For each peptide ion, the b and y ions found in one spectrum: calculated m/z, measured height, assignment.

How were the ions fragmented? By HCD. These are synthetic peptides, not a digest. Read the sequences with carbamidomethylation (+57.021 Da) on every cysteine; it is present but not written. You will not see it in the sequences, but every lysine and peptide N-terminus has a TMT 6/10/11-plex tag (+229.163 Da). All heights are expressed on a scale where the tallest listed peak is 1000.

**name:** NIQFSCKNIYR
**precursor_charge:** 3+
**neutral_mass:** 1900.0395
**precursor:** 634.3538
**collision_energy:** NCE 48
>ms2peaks
(175.119 610) [y1]
(338.182 120) [y2]
(344.213 1000) [b1]
(451.266 50) [y3]
(457.297 370) [b2]
(565.309 40) [y4]
(585.356 320) [b3]
(658.853 10) [y8²⁺]
(668.876 20) [b7²⁺]
(725.897 20) [b8²⁺]
(732.424 70) [b4]
(819.456 40) [b5]
(979.487 30) [b6]
(1169.630 10) [y7]

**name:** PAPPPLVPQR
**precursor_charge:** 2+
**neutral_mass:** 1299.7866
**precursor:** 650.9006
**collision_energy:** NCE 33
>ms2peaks
(175.119 280) [y1]
(303.178 20) [y2]
(327.223 30) [b1]
(398.260 1000) [b2]
(400.230 190) [y3]
(403.748 40) [y7²⁺]
(452.274 40) [y8²⁺]
(495.313 80) [b3]
(499.299 20) [y4]
(709.436 80) [y6]
(802.502 110) [b6]
(806.488 170) [y7]
(901.571 200) [b7]
(903.541 850) [y8]
(974.578 110) [y9]
(1126.682 40) [b9]

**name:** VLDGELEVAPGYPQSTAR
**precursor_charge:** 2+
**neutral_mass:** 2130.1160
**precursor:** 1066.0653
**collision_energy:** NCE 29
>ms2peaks
(175.119 120) [y1]
(246.156 30) [y2]
(329.239 490) [b1]
(347.204 30) [y3]
(434.236 50) [y4]
(442.323 250) [b2]
(557.350 1000) [b3]
(562.294 10) [y5]
(614.371 70) [b4]
(659.347 300) [y6]
(743.414 380) [b5]
(822.410 50) [y7]
(856.498 250) [b6]
(879.432 60) [y8]
(976.485 940) [y9]
(985.540 590) [b7]
(1047.522 530) [y10]
(1084.609 570) [b8]
(1146.590 360) [y11]
(1155.646 780) [b9]
(1275.633 260) [y12]
(1309.720 50) [b11]
(1388.717 280) [y13]
(1472.783 170) [b12]
(1517.759 50) [y14]
(1574.781 810) [y15]
(1689.808 220) [y16]
(1697.895 10) [b14]
(1784.927 20) [b15]
(1802.892 290) [y17]
(1957.012 30) [b17]